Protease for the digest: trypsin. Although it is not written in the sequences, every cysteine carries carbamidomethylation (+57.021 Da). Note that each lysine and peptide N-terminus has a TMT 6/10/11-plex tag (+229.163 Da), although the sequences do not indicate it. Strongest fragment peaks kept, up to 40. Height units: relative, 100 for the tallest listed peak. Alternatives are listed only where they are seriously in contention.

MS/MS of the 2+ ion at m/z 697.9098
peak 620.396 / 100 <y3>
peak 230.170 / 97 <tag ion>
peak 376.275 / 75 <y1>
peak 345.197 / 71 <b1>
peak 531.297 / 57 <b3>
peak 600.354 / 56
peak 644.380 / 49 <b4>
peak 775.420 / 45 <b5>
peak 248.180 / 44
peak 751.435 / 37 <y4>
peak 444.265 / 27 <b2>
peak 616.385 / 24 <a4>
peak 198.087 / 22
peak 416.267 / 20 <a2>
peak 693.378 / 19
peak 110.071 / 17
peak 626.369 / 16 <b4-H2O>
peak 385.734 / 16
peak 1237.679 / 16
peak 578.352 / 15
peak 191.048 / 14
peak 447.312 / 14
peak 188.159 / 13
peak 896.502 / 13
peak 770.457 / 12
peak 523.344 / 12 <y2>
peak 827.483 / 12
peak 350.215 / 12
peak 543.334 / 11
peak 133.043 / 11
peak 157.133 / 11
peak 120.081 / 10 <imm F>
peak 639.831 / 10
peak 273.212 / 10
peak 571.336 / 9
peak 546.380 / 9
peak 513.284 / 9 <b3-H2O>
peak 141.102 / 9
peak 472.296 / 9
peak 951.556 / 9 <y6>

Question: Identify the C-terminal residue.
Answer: K, that is, lysine.

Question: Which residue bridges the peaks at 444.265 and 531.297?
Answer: The residue matching the gap of 87.032 is serine (S), residue mass 87.032.

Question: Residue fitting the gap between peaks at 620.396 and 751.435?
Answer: The gap is 131.039, which matches methionine (M), residue mass 131.040.

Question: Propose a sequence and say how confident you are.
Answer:
  DVSIMPFK, 0.99

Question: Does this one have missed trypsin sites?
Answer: Count: 0.

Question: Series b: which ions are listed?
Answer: b1, b2, b3, b4 and b5.

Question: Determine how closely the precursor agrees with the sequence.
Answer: The mass error is +0.4 ppm, as the calculated m/z is 697.9095.